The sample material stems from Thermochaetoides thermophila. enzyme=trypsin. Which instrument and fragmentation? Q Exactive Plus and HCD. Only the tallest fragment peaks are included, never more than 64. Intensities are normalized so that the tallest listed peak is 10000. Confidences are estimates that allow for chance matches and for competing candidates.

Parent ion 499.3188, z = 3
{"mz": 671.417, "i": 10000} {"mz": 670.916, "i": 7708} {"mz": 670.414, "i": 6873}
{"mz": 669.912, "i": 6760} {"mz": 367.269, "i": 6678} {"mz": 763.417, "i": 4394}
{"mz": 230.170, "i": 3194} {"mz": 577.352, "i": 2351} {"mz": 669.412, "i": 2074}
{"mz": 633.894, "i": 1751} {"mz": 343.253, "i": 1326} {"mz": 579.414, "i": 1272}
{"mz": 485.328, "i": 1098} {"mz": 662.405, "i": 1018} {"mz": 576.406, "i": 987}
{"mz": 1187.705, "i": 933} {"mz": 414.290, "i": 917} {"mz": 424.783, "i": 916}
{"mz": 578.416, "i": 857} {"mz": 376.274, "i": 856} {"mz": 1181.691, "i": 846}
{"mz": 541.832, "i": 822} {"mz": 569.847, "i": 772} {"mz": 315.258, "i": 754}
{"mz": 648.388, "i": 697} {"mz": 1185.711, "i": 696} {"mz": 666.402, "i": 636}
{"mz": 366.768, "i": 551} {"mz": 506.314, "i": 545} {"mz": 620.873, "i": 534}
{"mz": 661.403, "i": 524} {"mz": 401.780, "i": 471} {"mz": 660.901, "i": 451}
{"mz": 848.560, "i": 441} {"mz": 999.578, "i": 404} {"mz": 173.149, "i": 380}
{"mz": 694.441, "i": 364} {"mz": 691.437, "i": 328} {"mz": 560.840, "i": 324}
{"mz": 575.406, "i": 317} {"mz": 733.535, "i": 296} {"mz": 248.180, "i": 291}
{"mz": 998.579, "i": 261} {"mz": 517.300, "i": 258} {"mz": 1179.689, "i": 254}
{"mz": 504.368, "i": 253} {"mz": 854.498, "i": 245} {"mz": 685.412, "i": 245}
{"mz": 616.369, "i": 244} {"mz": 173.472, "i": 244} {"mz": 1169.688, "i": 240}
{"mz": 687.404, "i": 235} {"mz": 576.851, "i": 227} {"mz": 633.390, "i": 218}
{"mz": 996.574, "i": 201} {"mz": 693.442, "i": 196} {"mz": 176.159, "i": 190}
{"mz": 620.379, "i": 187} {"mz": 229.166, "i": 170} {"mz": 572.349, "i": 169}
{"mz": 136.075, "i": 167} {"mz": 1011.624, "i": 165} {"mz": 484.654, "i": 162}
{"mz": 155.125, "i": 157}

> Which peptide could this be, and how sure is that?
[TMT6plex]-LAAYN[Deamidated]K[TMT6plex]K[TMT6plex] (prob. 0.99)

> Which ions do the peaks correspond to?
imm(Y) 136.075
intact tag 230.170
a1 315.258
b1 343.253
y2^2 367.269
y1 376.274
b2 414.290
y3^2 424.783
b3 485.328
y4^2 506.314
y5^2 541.832
b6^2 560.840
y6^2 577.352
b4 648.388
y2 733.535
b5 763.417
y3 848.560
y4 1011.624

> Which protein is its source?
Histone H2B (CTHT_0048210, G0SAY2, Chaetomium thermophilum), residues 94 to 100.

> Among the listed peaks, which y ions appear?
y1, y2, y3, y4, y5 and y6.

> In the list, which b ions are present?
b1, b2, b3, b4, b5 and b6.

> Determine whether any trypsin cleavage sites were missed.
1: after K6.